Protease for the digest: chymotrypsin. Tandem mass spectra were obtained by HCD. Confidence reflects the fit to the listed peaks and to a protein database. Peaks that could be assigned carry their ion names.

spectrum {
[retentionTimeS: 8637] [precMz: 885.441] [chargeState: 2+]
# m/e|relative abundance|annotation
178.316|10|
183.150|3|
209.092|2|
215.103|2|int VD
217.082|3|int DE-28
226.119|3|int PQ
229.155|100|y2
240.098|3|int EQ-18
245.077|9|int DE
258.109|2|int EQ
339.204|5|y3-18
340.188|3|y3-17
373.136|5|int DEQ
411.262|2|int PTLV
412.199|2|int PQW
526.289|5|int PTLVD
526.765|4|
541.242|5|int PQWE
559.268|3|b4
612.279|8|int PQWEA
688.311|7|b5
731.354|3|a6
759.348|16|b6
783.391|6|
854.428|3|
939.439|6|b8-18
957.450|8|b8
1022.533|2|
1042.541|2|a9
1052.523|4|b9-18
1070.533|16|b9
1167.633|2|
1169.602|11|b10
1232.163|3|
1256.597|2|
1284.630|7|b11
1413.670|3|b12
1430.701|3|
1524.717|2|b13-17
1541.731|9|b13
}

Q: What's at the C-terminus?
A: Residue: leucine or isoleucine (L/I).

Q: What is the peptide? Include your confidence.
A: FPQWEAPTLVDEQPL (confident)

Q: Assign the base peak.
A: At m/z 229.155: y2, corresponding to the last 2 residues (PL), charge 1+.

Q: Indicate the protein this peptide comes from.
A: Pepsin A-4 (PGA4, P0DJD7), residues 54 to 68; the same sequence is also encoded elsewhere (other genes: 1).

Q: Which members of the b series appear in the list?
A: b4, b5, b6, b8, b9, b10, b11, b12 and b13.